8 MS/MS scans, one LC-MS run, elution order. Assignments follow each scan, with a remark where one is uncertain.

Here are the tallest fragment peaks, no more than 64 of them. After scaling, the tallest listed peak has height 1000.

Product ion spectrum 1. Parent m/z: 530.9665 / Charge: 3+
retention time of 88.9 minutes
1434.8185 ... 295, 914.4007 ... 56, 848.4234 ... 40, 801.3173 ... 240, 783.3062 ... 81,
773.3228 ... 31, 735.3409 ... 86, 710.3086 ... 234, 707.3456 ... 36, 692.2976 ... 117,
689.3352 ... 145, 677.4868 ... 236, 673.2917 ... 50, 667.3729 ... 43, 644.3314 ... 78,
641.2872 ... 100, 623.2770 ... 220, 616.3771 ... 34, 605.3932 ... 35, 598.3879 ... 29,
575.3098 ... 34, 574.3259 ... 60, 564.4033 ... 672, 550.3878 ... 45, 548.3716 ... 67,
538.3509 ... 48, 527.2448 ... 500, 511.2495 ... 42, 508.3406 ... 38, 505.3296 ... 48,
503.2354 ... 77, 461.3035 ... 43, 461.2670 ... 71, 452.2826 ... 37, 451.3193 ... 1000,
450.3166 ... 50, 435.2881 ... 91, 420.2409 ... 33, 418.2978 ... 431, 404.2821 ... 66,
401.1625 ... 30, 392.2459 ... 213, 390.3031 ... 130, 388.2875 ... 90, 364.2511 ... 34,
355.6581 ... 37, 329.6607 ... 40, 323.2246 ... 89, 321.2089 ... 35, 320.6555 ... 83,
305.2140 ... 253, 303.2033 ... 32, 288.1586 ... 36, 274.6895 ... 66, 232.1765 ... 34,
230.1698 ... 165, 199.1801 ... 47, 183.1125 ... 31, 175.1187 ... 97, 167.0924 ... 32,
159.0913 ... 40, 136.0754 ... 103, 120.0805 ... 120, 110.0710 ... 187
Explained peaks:
y1+: 451.3193
y2+: 564.4033
y3+: 677.4868
b2+: 527.2448
b3+: 641.2872
b4+: 801.3173
b5+: 914.4007
b3-H2O+: 623.2770
b4-H2O+: 783.3062
a4+: 773.3228
intact tag: 305.2140
Best hit: (+304.21)-AC(+47.98)NC(+57.02)LLLK(+304.21)
Est. probability: 0.90
PTMs: a TMTpro tag on the N-terminus, trioxidation on C2, carbamidomethylation on C4 and a TMTpro tag on K8 | Mass error: +0.7 ppm | Share of listed intensity explained: 44% | Cleavages seen: 6 of 7 | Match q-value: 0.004 | Order not shown by the fragments: A1-C2

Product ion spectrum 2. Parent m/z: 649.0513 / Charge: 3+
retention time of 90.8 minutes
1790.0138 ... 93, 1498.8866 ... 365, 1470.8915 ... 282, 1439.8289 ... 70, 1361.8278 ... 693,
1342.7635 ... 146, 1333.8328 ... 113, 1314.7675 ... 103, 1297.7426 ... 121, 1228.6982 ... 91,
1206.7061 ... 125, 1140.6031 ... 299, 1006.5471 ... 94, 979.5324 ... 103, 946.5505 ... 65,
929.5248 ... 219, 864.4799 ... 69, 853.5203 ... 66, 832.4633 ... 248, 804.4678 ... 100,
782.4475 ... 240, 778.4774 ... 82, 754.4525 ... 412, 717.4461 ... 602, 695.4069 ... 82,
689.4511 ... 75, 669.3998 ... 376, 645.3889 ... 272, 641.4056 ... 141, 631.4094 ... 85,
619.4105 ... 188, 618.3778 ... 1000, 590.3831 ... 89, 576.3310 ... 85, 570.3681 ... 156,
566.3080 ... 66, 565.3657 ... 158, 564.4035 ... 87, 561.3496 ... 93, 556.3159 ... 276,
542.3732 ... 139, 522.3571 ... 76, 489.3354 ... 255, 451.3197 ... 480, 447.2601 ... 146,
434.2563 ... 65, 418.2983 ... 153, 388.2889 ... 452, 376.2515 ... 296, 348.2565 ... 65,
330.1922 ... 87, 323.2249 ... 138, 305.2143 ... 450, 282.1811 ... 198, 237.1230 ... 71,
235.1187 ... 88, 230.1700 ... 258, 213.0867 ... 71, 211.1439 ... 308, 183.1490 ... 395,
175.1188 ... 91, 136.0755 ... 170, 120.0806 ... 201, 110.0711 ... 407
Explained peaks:
y2+: 237.1230
y4+: 447.2601
y8+: 1228.6982
b1+: 376.2515
b2+: 489.3354
b3+: 618.3778
b4+: 717.4461
b6+: 929.5248
b7+: 1361.8278
b8+: 1498.8866
a1+: 348.2565
a3+: 590.3831
a4+: 689.4511
a7+: 1333.8328
a8+: 1470.8915
int PLA: 282.1811
int PDK(+304.21): 645.3889
int PDK(+304.21)H: 782.4475
imm. H: 110.0711
imm. F: 120.0806
intact tag: 305.2143
Best hit: (+304.21)-ALEVPDK(+304.21)HPLAF
Est. probability: 0.99
PTMs: a TMTpro tag on the N-terminus and a TMTpro tag on K7 | Mass error: -0.5 ppm | Share of listed intensity explained: 47% | Cleavages seen: 8 of 11 | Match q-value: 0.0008 | Species: Mus musculus | Order not shown by the fragments: P5-D6, P9-L10, A11-F12

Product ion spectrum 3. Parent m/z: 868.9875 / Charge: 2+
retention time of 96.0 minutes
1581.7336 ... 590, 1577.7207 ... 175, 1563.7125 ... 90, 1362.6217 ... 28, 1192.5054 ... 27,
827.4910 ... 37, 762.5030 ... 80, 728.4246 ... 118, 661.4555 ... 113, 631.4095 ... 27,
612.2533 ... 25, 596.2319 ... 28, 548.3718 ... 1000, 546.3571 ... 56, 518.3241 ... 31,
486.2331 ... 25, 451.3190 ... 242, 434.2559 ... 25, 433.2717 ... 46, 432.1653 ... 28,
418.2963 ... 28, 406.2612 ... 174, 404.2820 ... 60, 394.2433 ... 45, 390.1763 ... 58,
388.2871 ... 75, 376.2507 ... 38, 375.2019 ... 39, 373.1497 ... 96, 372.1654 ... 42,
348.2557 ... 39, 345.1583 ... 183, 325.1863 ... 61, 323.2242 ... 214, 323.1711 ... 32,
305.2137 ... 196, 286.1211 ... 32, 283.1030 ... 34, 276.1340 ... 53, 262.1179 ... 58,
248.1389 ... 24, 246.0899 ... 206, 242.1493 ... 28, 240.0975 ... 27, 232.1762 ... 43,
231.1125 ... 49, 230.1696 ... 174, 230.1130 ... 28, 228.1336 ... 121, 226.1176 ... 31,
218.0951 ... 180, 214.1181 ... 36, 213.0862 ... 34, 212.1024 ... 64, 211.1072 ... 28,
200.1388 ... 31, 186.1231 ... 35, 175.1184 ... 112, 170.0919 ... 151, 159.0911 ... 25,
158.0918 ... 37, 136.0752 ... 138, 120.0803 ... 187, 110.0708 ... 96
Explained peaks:
y1+: 451.3190
y2+: 548.3718
y3+: 661.4555
y4+: 762.5030
b2+: 246.0899
b3+: 345.1583
a2+: 218.0951
int VQF: 375.2019
int QFN: 390.1763
imm. F: 120.0803
intact tag: 305.2137
Best hit: NMVQFNLQTLPK(+304.21)
Est. probability: 0.99
PTMs: a TMTpro tag on K12 | Mass error: -0.6 ppm | Share of listed intensity explained: 40% | Cleavages seen: 6 of 11 | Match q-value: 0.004 | Species: Mus musculus | Order not shown by the fragments: N1-M2, Q4-Q8

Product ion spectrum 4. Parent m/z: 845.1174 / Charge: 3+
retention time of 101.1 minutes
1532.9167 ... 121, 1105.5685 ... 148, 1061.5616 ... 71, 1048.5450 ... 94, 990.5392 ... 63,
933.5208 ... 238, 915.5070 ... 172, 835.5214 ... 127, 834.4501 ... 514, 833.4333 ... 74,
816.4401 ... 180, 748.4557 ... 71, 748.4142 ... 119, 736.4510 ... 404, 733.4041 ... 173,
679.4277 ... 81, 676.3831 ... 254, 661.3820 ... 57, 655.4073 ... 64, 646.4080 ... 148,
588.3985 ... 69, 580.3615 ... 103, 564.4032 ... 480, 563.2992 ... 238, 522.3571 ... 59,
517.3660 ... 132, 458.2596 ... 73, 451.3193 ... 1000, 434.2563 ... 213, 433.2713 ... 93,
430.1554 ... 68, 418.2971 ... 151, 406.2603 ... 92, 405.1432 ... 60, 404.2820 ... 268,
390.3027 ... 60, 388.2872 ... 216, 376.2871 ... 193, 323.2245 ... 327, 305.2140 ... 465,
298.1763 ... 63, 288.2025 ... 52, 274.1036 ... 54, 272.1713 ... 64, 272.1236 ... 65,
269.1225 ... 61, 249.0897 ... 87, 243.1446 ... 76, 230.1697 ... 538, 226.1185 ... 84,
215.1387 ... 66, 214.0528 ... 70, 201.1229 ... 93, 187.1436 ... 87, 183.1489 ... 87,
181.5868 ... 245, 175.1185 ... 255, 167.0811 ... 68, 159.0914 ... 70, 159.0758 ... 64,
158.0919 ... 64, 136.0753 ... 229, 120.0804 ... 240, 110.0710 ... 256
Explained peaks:
y1+: 451.3193
y2+: 564.4032
y3+: 679.4277
y4+: 736.4510
y5+: 835.5214
b1+: 434.2563
b2+: 563.2992
b3+: 676.3831
b4+: 733.4041
b5+: 834.4501
b6+: 933.5208
b7+: 1048.5450
b8+: 1105.5685
b5-H2O+: 816.4401
b6-H2O+: 915.5070
a1+: 406.2603
int GT: 159.0758
int TI-CO: 187.1436
int TV: 201.1229
int TI: 215.1387
int M(+15.99)T: 249.0897
int VN(+0.98)G: 272.1236
intact tag: 305.2140
Best hit: (+304.21)-EELGTVN(+0.98)GM(+15.99)TITMVGDLK(+304.21)
Est. probability: 0.90
PTMs: a TMTpro tag on the N-terminus, deamidation on N7, oxidation on M9 and a TMTpro tag on K18 | Mass error: -0.3 ppm | Share of listed intensity explained: 50% | Cleavages seen: 13 of 17 | Species: Mus musculus | Order not shown by the fragments: M9-M13

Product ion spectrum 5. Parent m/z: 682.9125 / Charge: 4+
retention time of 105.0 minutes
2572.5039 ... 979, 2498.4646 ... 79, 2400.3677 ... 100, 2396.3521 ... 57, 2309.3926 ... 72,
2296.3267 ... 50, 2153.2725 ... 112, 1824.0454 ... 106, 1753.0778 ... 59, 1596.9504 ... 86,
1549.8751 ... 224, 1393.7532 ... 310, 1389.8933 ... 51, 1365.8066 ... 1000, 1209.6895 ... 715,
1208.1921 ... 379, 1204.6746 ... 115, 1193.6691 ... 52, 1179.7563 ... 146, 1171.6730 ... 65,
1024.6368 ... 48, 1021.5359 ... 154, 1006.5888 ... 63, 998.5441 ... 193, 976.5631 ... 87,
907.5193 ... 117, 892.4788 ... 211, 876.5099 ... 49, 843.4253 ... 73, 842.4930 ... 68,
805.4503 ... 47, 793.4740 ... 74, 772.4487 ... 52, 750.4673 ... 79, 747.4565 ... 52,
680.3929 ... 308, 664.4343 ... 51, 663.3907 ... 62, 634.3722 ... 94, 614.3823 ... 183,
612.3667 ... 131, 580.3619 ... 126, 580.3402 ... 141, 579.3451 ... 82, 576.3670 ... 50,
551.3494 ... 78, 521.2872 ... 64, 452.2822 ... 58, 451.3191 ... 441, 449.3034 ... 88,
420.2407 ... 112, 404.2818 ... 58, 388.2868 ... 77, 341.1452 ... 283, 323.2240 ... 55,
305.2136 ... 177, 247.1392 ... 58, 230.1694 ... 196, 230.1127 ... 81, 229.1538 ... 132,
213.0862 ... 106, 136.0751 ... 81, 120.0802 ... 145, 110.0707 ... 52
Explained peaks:
y1+: 451.3191
y2+: 580.3619
y4+: 750.4673
y6+: 976.5631
y11+: 1549.8751
y15+: 2309.3926
b1+: 420.2407
b2+: 521.2872
b3+: 634.3722
b4+: 747.4565
b5+: 1179.7563
b7+: 1389.8933
b10+: 1753.0778
intact tag: 305.2136
Best hit: (+304.21)-DTIIK(+304.21)PLLVEPEGLEK(+304.21), carrying a sodium ion in place of a proton (+21.982 Da) at an undetermined site
Est. probability: 0.90
Species: Bos taurus

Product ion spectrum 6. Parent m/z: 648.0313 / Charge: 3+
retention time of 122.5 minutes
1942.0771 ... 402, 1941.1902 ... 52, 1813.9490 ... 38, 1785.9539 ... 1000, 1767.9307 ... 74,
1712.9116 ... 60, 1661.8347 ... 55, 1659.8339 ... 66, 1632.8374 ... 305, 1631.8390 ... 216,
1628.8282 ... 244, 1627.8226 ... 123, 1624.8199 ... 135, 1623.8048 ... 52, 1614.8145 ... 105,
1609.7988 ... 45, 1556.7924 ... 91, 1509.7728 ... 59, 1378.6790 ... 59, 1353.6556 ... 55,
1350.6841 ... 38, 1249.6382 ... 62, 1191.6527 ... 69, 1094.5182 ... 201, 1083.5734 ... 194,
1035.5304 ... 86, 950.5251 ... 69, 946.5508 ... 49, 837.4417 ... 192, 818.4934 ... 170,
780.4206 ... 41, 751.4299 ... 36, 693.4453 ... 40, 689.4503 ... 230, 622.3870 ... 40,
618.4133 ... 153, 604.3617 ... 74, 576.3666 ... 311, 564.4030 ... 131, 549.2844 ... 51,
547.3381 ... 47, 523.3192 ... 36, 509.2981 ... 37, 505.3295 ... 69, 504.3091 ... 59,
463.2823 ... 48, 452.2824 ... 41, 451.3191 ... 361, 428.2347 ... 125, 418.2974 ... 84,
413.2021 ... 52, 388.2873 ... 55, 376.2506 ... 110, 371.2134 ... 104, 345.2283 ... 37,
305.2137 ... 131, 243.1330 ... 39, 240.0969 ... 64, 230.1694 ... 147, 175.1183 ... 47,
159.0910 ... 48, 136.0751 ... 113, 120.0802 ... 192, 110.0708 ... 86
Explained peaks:
y1+: 451.3191
y2+: 564.4030
y3+: 693.4453
y7+: 1191.6527
b1+: 376.2506
b2+: 523.3192
b3+: 622.3870
b4+: 751.4299
b8+: 1249.6382
b9+: 1378.6790
a9+: 1350.6841
prec+: 1942.0771
imm. F: 120.0802
intact tag: 305.2137
Best hit: (+304.21)-AFVEFLTDEIK(+304.21) with a sodium ion in place of a proton (+21.982 Da) (unlocalised)
Est. probability: 0.40

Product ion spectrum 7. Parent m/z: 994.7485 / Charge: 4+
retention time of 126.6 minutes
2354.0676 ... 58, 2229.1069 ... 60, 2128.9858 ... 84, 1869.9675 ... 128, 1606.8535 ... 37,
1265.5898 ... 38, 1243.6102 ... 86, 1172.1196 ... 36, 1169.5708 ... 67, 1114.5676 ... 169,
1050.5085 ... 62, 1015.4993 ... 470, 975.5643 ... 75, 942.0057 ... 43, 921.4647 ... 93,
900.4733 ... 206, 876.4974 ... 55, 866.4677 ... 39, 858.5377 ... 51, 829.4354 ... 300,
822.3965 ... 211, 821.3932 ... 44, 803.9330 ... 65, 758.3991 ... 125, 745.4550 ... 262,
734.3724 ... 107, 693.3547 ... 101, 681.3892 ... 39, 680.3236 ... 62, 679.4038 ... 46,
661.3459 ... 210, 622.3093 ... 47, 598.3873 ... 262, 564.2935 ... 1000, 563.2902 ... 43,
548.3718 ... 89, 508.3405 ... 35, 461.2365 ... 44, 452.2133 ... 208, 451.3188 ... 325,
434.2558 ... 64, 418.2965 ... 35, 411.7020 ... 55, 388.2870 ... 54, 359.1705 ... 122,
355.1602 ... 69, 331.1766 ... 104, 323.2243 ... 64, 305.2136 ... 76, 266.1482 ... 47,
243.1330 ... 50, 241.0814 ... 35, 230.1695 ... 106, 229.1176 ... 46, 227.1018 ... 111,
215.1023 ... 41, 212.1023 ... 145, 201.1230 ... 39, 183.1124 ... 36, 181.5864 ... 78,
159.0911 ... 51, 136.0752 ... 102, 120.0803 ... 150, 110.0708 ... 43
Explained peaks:
y1+: 451.3188
y2+: 598.3873
y3+: 745.4550
y4+: 858.5377
y12+: 1869.9675
y15+: 2229.1069
b3+: 564.2935
b4+: 661.3459
b5+: 758.3991
b6+: 829.4354
b7+: 900.4733
b8+: 1015.4993
b9+: 1114.5676
b10+: 1243.6102
int VT-H2O: 183.1124
int VT: 201.1230
int PN: 212.1023
int DV: 215.1023
int EP: 227.1018
int VE: 229.1176
int EI: 243.1330
int PPA: 266.1482
int PAAD: 355.1602
int PNF: 359.1705
int PPAAD: 452.2133
imm. F: 120.0803
imm. Y: 136.0752
intact tag: 305.2136
Best hit: (+304.21)-GSDPPAADVEIEYVTEEPEIYEPNFIFFK(+304.21) and a sodium ion in place of a proton (+21.982 Da), position not fixed by the fragments
Est. probability: 0.90
Species: Mus musculus

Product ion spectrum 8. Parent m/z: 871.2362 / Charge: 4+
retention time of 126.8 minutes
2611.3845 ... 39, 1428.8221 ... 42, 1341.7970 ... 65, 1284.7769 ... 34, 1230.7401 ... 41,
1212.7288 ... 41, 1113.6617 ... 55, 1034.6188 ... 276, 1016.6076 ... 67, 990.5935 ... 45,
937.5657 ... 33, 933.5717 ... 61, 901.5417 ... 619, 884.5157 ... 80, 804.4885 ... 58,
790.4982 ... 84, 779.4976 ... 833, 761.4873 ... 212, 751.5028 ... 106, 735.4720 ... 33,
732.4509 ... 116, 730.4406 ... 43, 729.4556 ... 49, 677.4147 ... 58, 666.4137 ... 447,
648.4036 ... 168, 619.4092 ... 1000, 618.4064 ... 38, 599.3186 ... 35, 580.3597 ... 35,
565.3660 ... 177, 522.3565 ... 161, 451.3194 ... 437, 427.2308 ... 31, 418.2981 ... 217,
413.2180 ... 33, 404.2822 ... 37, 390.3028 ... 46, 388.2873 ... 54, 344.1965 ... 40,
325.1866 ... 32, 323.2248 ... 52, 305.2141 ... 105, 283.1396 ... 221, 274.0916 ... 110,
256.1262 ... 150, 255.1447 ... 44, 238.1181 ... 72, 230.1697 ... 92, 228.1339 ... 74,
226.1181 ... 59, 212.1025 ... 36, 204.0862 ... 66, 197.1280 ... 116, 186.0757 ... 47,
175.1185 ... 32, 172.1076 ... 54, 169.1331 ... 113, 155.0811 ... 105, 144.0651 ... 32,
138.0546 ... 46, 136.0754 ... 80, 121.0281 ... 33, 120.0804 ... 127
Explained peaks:
y1+: 451.3194
y2+: 522.3565
y3+: 619.4092
y5+: 804.4885
y6+: 901.5417
b1+: 418.2981
b2+: 565.3660
b3+: 666.4137
b4+: 779.4976
b6+: 933.5717
b7+: 1034.6188
b9+: 1230.7401
y4-H2O+: 729.4556
y4-NH3+: 730.4406
y6-NH3+: 884.5157
b3-H2O+: 648.4036
b4-H2O+: 761.4873
b7-H2O+: 1016.6076
b8-H2O+: 1113.6617
b9-H2O+: 1212.7288
a1+: 390.3028
a4+: 751.5028
int PG: 155.0811
int PV-CO: 169.1331
int PV: 197.1280
int QP: 226.1181
int PGQ: 283.1396
int PVF: 344.1965
int PGTPVF: 599.3186
imm. F: 120.0804
imm. Y: 136.0754
intact tag: 305.2141
Best hit: (+304.21)-LFTLPGTPVFSYGDELGLQGALPGQPAK(+304.21)
Est. probability: 0.90
PTMs: a TMTpro tag on the N-terminus and a TMTpro tag on K28 | Mass error: +0.1 ppm | Share of listed intensity explained: 78% | Cleavages seen: 12 of 27 | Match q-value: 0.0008 | Species: Mus musculus | Order not shown by the fragments: P5-G6, P8-V9, F10-L22, G24-Q25

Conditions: Organism(s): Mus musculus. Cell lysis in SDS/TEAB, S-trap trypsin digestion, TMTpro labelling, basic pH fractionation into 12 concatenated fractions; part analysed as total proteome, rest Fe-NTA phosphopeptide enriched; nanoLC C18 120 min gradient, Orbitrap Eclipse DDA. The sample: material: chondrocytes; extract: total protein (unenriched); fraction: 09. The peptides result from digestion with trypsin.